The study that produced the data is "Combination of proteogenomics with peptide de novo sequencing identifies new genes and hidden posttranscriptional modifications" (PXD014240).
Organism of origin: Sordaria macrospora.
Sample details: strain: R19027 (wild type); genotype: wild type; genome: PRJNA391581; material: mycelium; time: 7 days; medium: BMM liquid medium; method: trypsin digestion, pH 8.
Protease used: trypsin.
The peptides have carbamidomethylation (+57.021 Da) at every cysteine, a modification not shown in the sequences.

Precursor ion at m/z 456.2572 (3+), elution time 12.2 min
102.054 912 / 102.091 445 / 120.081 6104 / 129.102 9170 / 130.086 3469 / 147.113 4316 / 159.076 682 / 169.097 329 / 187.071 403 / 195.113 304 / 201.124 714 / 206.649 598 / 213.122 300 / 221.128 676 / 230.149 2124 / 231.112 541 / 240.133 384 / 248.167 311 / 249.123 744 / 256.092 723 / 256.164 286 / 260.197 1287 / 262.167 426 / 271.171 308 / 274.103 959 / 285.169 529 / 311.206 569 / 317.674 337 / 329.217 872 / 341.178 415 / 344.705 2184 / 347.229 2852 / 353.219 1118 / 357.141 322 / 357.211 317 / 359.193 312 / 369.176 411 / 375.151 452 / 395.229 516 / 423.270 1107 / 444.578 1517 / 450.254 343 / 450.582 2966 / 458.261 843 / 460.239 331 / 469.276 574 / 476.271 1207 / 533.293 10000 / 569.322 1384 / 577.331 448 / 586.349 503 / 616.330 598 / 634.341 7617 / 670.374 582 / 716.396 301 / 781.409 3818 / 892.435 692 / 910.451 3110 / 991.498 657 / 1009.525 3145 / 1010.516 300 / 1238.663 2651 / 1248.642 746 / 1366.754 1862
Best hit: KTKVEFTGESLK (very high)
Modifications: none | Formula: C61H103N15O20 | Calculated mass: 1365.7504 Da | Source protein: Vacuolar proton pump subunit B (SMACR_06242, A0A8S8ZRD6) | Location: 80-91 | Taxon: Sordaria macrospora | Measured neutral mass: 1365.750 Da | Residues the ladder does not order: none
Annotated peaks:
102.054  imm E
120.081  imm F
129.102  y1-H2O
130.086  y1-NH3
147.113  y1
159.076  internal TG
187.071  internal GE
201.124  internal SL
213.122  b2-NH3
221.128  internal FT-CO
230.149  b2
231.112  internal FT-H2O
249.123  internal FT
256.092  internal GES-H2O
260.197  y2
274.103  internal GES
285.169  b5-NH3^2+
317.674  y6^2+
329.217  y3-H2O
347.229  y3
357.211  internal KVE
375.151  internal TGES
450.254  parent-H2O^3+
450.582  parent-NH3^3+
458.261  y4-H2O
476.271  y4
533.293  y5
616.330  y6-H2O
634.341  y6
716.396  b6-NH3
781.409  y7
892.435  y8-H2O
910.451  y8
1009.525  y9
1238.663  y11
1366.754  parent